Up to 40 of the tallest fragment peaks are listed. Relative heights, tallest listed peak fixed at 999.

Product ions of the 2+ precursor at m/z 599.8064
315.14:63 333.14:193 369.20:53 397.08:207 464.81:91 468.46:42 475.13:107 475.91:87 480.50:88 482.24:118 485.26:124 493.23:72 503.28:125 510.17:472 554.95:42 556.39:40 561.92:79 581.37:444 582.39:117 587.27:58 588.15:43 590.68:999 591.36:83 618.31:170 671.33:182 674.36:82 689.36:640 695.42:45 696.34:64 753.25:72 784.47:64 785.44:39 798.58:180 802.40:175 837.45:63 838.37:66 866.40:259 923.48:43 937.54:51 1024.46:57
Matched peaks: {"y3-H2O": 315.14, "y3": 333.14, "a4": 369.20, "b4": 397.08, "a5": 482.24, "y5-H2O": 485.26, "b5-NH3": 493.23, "y5": 503.28, "b5": 510.17, "b6": 581.37, "b6 iso1": 582.39, "parent-H2O 2+": 590.68, "y6": 618.31, "y7-H2O": 671.33, "y7": 689.36, "b7": 696.34, "b8": 753.25, "y8-H2O": 784.47, "y8": 802.40, "a9": 838.37, "b9": 866.40, "b10": 923.48, "b11": 1024.46}
Proposed sequence: [Gln->pyro-Glu]-QGEVIADGIGTR [99%]
Formula: C50H83N15O19; Share of listed intensity explained: 80%; Backbone bonds with an ion: 8 of 11; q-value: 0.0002; Neutral mass: 1197.598 Da; Order not shown by the fragments: Q1-V4

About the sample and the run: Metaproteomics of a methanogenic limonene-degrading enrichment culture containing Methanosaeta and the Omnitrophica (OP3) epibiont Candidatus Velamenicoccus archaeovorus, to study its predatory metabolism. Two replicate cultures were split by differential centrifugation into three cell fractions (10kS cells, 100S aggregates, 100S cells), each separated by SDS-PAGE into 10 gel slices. Experimental condition: run type: fraction series; organism: Methanosaeta and Candidatus Velamenicoccus archaeovorus (enrichment culture); material: cells; medium: methanogenic medium with limonene as carbon source; extract: 10 000 S pellet (10kS cells); fraction: gel slice 01. Peptides were generated by digestion with trypsin. Spectra were recorded on LTQ Orbitrap Velos using CID fragmentation. Fragment tolerance: 0.5 m/z.